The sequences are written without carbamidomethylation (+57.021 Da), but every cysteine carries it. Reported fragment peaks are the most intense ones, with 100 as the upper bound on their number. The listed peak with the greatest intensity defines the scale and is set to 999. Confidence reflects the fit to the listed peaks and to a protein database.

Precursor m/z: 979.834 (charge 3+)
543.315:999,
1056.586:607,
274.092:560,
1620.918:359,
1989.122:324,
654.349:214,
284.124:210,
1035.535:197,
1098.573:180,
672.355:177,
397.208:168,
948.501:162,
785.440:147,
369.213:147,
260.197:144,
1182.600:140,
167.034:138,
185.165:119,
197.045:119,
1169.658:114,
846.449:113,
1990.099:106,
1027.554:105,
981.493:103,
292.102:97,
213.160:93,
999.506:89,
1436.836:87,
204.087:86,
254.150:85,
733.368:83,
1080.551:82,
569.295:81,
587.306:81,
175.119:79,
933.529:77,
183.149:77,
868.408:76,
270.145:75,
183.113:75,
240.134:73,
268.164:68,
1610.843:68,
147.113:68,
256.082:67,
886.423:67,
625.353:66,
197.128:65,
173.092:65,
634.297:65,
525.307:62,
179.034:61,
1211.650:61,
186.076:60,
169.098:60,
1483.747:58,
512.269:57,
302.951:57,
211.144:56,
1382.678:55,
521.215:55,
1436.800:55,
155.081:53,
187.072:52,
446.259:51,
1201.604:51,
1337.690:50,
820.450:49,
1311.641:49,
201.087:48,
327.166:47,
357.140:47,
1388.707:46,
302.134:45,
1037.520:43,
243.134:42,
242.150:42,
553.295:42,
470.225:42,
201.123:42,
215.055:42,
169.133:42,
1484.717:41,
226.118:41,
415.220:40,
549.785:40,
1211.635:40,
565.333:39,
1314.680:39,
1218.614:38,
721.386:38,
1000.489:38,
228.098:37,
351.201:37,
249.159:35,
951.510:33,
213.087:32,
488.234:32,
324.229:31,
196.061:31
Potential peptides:
1) LVSGTEPDSLVLGSVTAEFSYIEPGELK (confidence 99%)
Modifications: none
Calculated mass: 2936.4907 Da
Explained intensity: 43%
Backbone bonds with an ion: 18 of 27
Neutral mass: 2936.480 Da
Order taken from the database: L1-V2, S3-E6, P7-S9, G13-V15, G25-E26
Labelled peaks:
147.113	y1 +K
260.197	y2 +L
446.259	y4 +GE
543.315	y5 +P
672.355	y6 +E
785.440	y7 +I
948.501	y8 +Y
1035.535	y9 +S
1182.600	y10 +F
1311.641	y11 +E
1382.678	y12 +A
1483.747	y13 +T
213.160	b2 +LV
587.306	b6
886.423	b9 +PDS
999.506	b10 +L
1098.573	b11 +V
1211.650	b12 +L
525.307	y5-H2O
654.349	y6-H2O
733.368	y13-H2O 2+
569.295	b6-H2O
868.408	b9-H2O
981.493	b10-H2O
1080.551	b11-H2O
1337.690	b14-H2O
185.165	a2
284.124	int(EPG)
302.134	int(TAE)
397.208	int(IEPG)
415.220	int(DSLV)
512.269	int(PDSLV)
625.353	int(PDSLVL)

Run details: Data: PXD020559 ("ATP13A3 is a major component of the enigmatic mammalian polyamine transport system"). The sample was taken from Cricetulus griseus. Sample details: strain: CHO cells; material: cells; extract: membrane fraction. Proteins were digested with trypsin. The measurements were made on Q Exactive HF. Where isotope peaks gave a fragment's charge, it was converted to its singly charged m/z.